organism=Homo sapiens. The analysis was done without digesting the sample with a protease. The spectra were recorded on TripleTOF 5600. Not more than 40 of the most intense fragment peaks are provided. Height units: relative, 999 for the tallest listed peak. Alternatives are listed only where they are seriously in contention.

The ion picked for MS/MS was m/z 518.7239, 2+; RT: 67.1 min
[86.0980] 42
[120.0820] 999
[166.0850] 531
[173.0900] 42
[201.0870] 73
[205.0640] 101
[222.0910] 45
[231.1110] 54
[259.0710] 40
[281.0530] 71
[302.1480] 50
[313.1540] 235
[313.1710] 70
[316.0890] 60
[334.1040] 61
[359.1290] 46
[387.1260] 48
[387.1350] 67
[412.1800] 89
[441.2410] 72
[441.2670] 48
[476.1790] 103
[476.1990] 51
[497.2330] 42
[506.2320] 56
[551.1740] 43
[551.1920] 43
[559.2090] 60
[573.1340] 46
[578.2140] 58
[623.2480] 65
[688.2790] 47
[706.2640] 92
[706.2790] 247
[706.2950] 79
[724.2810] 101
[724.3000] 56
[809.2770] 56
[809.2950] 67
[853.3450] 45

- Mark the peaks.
  - 166.0850: y1 +F
- 313.1540: y2 +F
- 201.0870: b2 +AE
- 476.1790: b5 +M(ox)GA
- 623.2480: b6 +F
- 724.3000: b7 +T
- 387.1350: b4-H2O
- 412.1800: b5-CH4SO
- 706.2790: b7-H2O
- 853.3450: b8-H2O
- 173.0900: a2
- 205.0640: M(ox)G internal
- 334.1040: EM(ox)G internal
- 120.0820: imm. F

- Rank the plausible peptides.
  AEM(ox)GAFTFF (0.99)

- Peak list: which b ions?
  b2, b5, b6 and b7.

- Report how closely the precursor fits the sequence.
  The calculated value is m/z 518.7259, and the resulting error is -3.8 ppm.

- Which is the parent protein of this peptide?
  TBC domain-containing protein kinase-like protein (TBCK, Q8TEA7), residues 7 to 15.